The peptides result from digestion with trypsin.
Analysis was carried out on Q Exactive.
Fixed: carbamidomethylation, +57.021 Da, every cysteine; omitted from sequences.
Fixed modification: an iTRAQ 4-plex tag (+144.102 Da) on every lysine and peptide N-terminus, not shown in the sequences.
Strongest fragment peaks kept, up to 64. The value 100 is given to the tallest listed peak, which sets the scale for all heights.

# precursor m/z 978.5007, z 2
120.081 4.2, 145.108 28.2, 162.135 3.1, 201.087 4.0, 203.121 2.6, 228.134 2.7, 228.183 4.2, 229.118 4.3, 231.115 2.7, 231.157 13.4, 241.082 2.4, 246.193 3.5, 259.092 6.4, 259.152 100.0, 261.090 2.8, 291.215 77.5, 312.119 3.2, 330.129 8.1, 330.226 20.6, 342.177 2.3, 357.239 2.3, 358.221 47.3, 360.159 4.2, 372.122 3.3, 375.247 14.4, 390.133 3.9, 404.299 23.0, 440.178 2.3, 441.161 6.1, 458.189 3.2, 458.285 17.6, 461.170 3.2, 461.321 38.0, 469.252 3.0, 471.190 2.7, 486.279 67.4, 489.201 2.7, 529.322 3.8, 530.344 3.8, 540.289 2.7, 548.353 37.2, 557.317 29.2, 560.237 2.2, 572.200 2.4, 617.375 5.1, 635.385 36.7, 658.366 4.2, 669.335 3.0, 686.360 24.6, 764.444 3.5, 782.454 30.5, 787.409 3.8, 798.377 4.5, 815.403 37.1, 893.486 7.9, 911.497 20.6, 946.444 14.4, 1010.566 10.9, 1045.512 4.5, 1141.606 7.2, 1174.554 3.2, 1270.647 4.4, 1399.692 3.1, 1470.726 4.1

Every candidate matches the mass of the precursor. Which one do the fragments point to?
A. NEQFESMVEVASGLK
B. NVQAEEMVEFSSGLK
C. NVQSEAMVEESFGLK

B
The matched b and y ions number 5 for A, 21 for B and 7 for C.

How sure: 99%
Peaks accounted for:
ion	m/z
y1	291.215
y2	404.299
y3	461.321
y4	548.353
y5	635.385
y6	782.454
y7	911.497
y8	1010.566
y9	1141.606
y10	1270.647
y11	1399.692
y12	1470.726
b1	259.152
b2	358.221
b3	486.279
b4	557.317
b5	686.360
b6	815.403
b7	946.444
b8	1045.512
b9	1174.554
y4-H2O	530.344
y5-H2O	617.375
y6-H2O	764.444
y7-H2O	893.486
b3-NH3	469.252
b4-NH3	540.289
b5-NH3	669.335
b6-NH3	798.377
a1	231.157
a2	330.226
a3	458.285
a4	529.322
a5	658.366
a6	787.409
internal AE	201.087
internal MV-CO	203.121
internal VQ	228.134
internal VE	229.118
internal MV	231.115
internal EE-H2O	241.082
internal EE	259.092
internal EM	261.090
internal AEE-H2O	312.119
internal AEE	330.129
internal EMV	360.159
internal EEM-H2O	372.122
internal EEM	390.133
internal QAEE	458.189
internal AEEM	461.170
internal EEMV	489.201
immonium F	120.081
cleaved tag	145.108